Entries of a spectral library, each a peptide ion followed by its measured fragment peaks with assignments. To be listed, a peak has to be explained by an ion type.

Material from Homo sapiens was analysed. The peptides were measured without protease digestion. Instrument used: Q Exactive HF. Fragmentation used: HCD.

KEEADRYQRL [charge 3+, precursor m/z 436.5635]
101.07 <3%> = imm Q
102.06 <8%> = imm E
112.09 <3%> = imm R-NH3
132.10 <4%> = y1
136.08 <5%> = imm Y
240.14 <5%> = b2-H2O
241.12 <4%> = b2-NH3
368.22 <18%> = y5^2
387.19 <3%> = b3
416.26 <3%> = y3
430.89 <30%> = p-NH3^3
461.25 <13%> = y7^2
516.77 <3%> = y8-H2O^2
525.77 <42%> = y8^2
581.29 <13%> = y9-H2O^2
590.29 <100%> = y9^2
Assignment confidence: 0.99

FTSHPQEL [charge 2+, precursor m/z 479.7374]
70.07 <20%> = imm P
74.06 <3%> = imm T
84.05 <5%> = imm E-H2O
86.10 <43%> = imm L/I
101.07 <2%> = imm Q
102.06 <8%> = imm E
110.07 <14%> = imm H
120.08 <100%> = imm F
132.10 <23%> = y1
189.09 <2%> = int. TS
197.10 <2%> = int. SH-CO
198.12 <2%> = int. PQ-CO
221.13 <21%> = a2
225.10 <4%> = int. SH
226.12 <16%> = int. PQ
231.11 <2%> = b2-H2O
235.12 <2%> = int. HP
243.13 <13%> = y2-H2O
249.12 <6%> = b2
308.14 <2%> = int. TSH-H2O
326.15 <4%> = int. TSH
355.16 <9%> = int. PQE
445.22 <4%> = a4
455.20 <2%> = b4-H2O
468.25 <3%> = y4-H2O
469.23 <6%> = y4-NH3
473.22 <5%> = b4
486.26 <19%> = y4
698.33 <3%> = b6
710.35 <3%> = y6
811.40 <4%> = y7
827.36 <2%> = b7
Assignment confidence: 0.95